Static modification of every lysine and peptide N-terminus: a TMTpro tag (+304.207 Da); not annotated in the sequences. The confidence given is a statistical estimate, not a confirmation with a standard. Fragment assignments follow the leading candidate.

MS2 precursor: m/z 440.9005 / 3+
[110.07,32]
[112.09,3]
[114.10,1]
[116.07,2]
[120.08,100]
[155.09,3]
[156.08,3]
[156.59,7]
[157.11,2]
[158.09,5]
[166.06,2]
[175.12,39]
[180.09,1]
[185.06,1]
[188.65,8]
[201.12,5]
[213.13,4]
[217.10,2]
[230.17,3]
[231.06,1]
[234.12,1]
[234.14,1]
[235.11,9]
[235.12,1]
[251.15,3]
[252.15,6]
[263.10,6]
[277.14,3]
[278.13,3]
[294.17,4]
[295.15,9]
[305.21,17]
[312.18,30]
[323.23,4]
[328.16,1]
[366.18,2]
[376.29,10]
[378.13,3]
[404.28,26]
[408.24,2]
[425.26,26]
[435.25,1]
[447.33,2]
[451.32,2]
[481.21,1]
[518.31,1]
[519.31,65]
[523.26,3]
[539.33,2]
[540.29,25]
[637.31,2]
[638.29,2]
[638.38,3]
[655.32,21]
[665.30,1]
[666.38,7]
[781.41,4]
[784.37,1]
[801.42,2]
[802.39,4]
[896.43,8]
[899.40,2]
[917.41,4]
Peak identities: 110.07 -> immonium H, 112.09 -> immonium R-NH3, 120.08 -> immonium F, 156.59 -> y2^2+, 157.11 -> y1-H2O, 158.09 -> y1-NH3, 175.12 -> y1, 213.13 -> y3^2+, 231.06 -> int. DD, 235.11 -> int. DF-CO, 251.15 -> int. IH, 263.10 -> int. DF, 294.17 -> y2-H2O, 295.15 -> y2-NH3, 305.21 -> whole tag, 312.18 -> y2, 328.16 -> y5^2+, 366.18 -> int. DIH, 376.29 -> a1, 378.13 -> int. DFD, 404.28 -> b1, 408.24 -> y3-NH3, 425.26 -> y3, 481.21 -> int. DDIH, 519.31 -> b2, 523.26 -> y4-NH3, 540.29 -> y4, 637.31 -> y5-H2O, 638.29 -> y5-NH3, 638.38 -> a3, 655.32 -> y5, 666.38 -> b3, 781.41 -> b4, 784.37 -> y6-H2O, 802.39 -> y6, 896.43 -> b5, 899.40 -> y7-H2O, 917.41 -> y7
Candidates:
- VDFDDIHR (prob. 0.99)
Modifications: only the fixed ones
Chemical formula: C52[13C]7H90N14[15N]2O18
Theoretical neutral mass: 1319.6795 Da
Precursor error: +0.2 ppm
Intensity explained: 89%
Backbone bonds with an ion: 7 of 7
Precursor neutral mass: 1319.680 Da

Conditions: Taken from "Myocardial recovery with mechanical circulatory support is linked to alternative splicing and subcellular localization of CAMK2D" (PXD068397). Source organism: Homo sapiens. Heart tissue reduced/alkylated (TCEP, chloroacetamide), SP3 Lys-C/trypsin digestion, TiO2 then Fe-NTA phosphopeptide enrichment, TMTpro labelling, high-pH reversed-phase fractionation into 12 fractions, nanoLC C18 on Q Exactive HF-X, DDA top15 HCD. The proteins were cleaved with trypsin. Spectra were acquired on Q Exactive HF-X. Fragment m/z values are singly charged equivalents where a charge could be assigned, and as recorded otherwise.